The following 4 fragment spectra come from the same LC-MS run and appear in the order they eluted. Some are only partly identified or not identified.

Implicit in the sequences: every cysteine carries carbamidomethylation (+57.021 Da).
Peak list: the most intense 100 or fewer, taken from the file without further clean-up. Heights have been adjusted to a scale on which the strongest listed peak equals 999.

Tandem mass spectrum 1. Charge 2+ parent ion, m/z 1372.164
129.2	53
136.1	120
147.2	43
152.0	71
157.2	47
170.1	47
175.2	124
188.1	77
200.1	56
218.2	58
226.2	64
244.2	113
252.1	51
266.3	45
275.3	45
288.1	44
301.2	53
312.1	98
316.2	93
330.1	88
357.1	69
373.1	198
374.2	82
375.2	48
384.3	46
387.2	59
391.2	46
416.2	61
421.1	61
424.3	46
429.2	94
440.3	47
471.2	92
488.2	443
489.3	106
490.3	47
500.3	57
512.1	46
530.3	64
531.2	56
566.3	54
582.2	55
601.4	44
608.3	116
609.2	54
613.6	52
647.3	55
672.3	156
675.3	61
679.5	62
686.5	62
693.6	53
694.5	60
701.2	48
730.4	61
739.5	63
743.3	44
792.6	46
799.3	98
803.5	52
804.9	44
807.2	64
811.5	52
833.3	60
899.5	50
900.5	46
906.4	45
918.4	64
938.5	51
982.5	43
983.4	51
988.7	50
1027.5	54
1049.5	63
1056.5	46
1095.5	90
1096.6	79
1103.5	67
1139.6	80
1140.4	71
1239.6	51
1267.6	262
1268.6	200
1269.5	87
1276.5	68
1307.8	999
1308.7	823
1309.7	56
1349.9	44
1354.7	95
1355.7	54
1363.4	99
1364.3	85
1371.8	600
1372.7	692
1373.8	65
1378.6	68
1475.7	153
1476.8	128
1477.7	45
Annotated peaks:
ion	m/z
imm. Y	136.1
y1	147.2
y4-NH3	357.1
b3	373.1
y4	374.2
b4-NH3	471.2
b4	488.2
b4 13C	489.3
b6	730.4
y7	739.5
b7-H2O	799.3
b9	1027.5
y10	1095.5
y10 13C	1096.6
y12	1267.6
y12 13C	1268.6
parent-NH3^2+	1363.4
b13	1475.7
b13 13C	1476.8
Candidate sequences:
#1 RTDDQNSPLYIGN[+0.9840]GDRAETYTGGLK with an M+1 precursor (0.65)
#2 RTDDQNSPLYIGNGDRAETYTGGLK with an M+2 precursor (0.20)
#3 something unlisted (0.15)
Organism: Escherichia coli

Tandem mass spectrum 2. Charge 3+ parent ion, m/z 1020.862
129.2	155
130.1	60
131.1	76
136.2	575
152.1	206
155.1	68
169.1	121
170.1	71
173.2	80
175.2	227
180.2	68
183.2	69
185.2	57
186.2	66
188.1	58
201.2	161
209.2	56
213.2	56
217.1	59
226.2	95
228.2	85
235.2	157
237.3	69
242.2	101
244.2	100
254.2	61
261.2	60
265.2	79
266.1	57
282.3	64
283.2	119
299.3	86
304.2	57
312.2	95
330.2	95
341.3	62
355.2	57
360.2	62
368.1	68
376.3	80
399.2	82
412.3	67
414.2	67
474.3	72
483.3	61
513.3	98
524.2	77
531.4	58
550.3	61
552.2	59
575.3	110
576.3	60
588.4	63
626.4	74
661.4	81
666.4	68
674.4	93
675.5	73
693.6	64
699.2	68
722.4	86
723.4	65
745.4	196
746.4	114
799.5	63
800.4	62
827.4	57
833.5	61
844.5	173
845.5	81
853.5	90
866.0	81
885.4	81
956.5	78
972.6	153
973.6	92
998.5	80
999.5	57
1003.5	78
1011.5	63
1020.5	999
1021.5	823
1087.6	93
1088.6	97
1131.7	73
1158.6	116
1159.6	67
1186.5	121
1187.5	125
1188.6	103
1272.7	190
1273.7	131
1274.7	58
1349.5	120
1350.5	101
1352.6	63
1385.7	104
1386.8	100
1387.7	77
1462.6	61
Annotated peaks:
ion	m/z
imm. Y	136.2
y2^2+	152.1
a2	173.2
y1	175.2
y3^2+	209.2
y4	474.3
y5	575.3
y6	674.4
y13^2+	693.6
b6	699.2
y7	745.4
y7 13C	746.4
y15^2+	799.5
y8	844.5
y8 13C	845.5
a8 or b16-H2O^2+	885.4
y9	972.6
y9 13C	973.6
y10	1087.6
y21^2+	1131.7
y11 or b21^2+	1158.6
b11	1186.5
y12	1272.7
y12 13C	1273.7
b12	1349.5
b12 13C	1350.5
y13	1385.7
y13 13C	1386.8
b13	1462.6
Candidate sequences:
#1 AEYTPHVDTGDYIIVLNADKVAVTGNKR with an M+1 precursor (0.80)
#2 something unlisted (0.20)

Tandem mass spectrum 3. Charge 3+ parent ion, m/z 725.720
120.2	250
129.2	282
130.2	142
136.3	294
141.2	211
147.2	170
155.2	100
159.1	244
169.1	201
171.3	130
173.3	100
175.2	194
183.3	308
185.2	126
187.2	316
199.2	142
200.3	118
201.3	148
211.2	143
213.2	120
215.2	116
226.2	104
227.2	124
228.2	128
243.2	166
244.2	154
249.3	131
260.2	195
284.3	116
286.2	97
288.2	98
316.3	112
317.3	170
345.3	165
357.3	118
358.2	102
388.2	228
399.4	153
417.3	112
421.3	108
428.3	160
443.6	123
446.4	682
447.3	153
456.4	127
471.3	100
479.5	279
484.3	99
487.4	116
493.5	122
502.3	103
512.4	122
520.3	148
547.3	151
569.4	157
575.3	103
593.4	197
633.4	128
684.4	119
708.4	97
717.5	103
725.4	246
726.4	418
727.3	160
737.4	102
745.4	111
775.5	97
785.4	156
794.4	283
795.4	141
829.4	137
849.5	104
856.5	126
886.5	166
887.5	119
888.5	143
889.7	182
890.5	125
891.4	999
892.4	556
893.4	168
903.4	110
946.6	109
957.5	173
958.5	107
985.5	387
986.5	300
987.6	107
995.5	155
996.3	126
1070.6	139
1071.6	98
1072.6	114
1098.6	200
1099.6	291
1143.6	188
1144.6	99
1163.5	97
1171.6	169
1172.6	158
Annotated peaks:
ion	m/z
imm. F	120.2
y1	147.2
y3^2+ or a2	159.1
b2	187.2
y2	260.2
y3	317.3
y4-H2O	428.3
y8^2+ or y4	446.4
b5	484.3
y5	547.3
y6	737.4
y7	794.4
y7 13C	795.4
y8	891.4
y8 13C	892.4
y17^2+	946.6
b10	1072.6
b11	1171.6
b11 13C	1172.6
Candidate sequences:
#1 GEPLSFRLDGVIPGW[+3.9949]TEGLK (0.90)
PTMs: oxidation to kynurenine on W15; Share of listed intensity explained: 29%; Organism: Escherichia coli

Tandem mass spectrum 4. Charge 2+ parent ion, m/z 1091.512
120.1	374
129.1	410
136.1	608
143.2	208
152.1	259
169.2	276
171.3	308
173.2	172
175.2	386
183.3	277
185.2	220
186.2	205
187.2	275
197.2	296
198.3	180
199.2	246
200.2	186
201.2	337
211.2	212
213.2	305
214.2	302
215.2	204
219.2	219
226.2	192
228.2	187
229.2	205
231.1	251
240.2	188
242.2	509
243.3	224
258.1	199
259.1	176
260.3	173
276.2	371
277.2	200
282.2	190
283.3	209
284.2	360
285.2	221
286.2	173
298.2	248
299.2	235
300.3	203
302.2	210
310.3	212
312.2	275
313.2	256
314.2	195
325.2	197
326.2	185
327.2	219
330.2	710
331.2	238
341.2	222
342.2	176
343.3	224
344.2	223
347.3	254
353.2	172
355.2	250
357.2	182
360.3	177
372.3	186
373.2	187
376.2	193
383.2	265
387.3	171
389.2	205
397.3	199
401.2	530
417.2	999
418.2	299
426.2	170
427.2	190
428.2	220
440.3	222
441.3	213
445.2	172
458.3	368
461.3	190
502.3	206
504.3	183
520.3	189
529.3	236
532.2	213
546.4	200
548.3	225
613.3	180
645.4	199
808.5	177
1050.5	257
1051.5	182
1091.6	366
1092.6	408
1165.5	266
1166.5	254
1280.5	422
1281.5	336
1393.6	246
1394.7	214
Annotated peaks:
ion	m/z
imm. F	120.1
imm. Y	136.1
y1	175.2
y2-H2O	228.2
y2-NH3	229.2
b2	231.1
a3	302.2
b3-H2O	312.2
b3	330.2
y3	360.3
a4	373.2
b4-H2O	383.2
b4	401.2
y4	417.2
y4 13C	418.2
a5	520.3
y5	532.2
b5	548.3
y6	645.4
y7	808.5
y9	1050.5
y9 13C	1051.5
y10	1165.5
y11	1280.5
y11 13C	1281.5
y12	1393.6
y12 13C	1394.7
Candidate sequences:
#1 DDVAFQIIN[+0.9840]DELYLDGNAR (0.90)
PTMs: deamidation on N9; Share of listed intensity explained: 33%

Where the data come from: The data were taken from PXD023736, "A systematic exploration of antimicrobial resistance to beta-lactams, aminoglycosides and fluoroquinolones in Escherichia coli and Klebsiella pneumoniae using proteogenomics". The sample under study is from Escherichia coli. Cleaved with trypsin. The instrument in this experiment was Orbitrap Fusion Lumos; ions were fragmented by HCD. Low-resolution MS/MS; allow 0.5 m/z on fragment masses.